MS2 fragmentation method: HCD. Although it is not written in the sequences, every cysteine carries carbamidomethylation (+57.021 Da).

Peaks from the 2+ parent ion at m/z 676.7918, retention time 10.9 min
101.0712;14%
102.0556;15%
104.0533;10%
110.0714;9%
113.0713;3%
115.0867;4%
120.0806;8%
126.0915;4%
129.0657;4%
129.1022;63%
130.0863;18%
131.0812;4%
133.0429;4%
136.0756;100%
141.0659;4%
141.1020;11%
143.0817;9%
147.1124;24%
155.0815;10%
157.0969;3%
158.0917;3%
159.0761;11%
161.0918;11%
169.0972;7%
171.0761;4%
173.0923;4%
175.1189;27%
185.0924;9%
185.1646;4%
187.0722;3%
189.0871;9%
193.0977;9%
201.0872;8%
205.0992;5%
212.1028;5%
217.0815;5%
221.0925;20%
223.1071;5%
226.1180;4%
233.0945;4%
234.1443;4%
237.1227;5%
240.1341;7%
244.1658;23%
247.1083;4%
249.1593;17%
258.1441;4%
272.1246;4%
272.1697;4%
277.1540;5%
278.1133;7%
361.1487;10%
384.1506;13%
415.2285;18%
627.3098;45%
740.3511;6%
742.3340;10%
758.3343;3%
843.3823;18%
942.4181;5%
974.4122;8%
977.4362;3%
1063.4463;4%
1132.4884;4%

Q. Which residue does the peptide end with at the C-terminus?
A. Lysine, written K.

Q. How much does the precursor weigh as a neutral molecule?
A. 1351.569 Da [(m/z − 1.00728) × 2].

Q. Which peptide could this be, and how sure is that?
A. YGGTMTDPDGNPK, secure

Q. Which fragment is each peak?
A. 104.0533 = M immonium | 129.1022 = y1-H2O+ | 130.0863 = y1-NH3+ | 131.0812 = internal-GT-CO | 136.0756 = Y immonium | 141.0659 = internal-GT-H2O | 147.1124 = y1+ | 159.0761 = internal-GT | 189.0871 = internal-TD-CO | 193.0977 = a2+ | 205.0992 = internal-TM-CO | 212.1028 = internal-NP | 217.0815 = internal-TD | 221.0925 = b2+ | 233.0945 = internal-TM | 244.1658 = y2+ | 278.1133 = b3+ | 361.1487 = b4-H2O+ | 384.1506 = internal-PDGN | 415.2285 = y4+ | 627.3098 = y6+ | 742.3340 = y7+ | 843.3823 = y8+ | 974.4122 = y9+ | 1132.4884 = y11+

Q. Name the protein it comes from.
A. SEC14-like protein 2 (SEC14L2, O76054), residues 241 to 253.

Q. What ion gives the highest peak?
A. At m/z 136.0756: Y immonium, corresponding to the immonium ion of tyrosine.

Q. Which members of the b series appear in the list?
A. b2 and b3.